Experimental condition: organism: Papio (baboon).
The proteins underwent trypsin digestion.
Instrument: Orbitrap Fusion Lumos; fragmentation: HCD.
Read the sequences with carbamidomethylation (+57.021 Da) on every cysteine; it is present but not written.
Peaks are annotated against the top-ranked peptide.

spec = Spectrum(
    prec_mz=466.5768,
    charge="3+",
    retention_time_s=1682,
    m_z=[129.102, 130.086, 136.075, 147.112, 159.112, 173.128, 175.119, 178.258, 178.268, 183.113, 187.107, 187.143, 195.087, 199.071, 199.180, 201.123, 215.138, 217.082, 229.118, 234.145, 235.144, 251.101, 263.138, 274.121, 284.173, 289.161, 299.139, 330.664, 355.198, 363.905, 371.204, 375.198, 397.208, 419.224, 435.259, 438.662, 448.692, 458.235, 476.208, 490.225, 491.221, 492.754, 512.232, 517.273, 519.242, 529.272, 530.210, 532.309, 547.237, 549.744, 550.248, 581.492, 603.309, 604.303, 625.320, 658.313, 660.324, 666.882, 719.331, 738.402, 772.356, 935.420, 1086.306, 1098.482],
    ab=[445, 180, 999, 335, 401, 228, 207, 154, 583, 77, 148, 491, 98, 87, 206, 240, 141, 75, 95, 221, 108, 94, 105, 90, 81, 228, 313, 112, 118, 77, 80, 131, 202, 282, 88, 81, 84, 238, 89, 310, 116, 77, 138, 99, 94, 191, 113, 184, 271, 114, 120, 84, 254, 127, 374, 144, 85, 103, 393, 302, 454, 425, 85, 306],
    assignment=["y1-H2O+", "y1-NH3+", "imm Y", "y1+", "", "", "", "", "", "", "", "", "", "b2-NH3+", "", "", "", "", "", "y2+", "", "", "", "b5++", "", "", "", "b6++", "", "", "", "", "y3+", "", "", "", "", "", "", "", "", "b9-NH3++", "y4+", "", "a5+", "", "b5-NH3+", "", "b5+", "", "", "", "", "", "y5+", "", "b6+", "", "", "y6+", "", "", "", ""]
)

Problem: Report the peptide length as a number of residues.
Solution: Peptide length = 12 residues.

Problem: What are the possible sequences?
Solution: TNHGHILLDYSK
Match confidence: 0.99
Also possible: none found

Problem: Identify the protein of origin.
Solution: Glucose-6-phosphate isomerase (GPI, A0A2I3NEH6, Papio anubis), residues 85 to 96.

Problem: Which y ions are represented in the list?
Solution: y1, y2, y3, y4, y5 and y6.

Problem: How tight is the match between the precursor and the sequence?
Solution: The computed m/z is 466.5772; the error is therefore -1.0 ppm.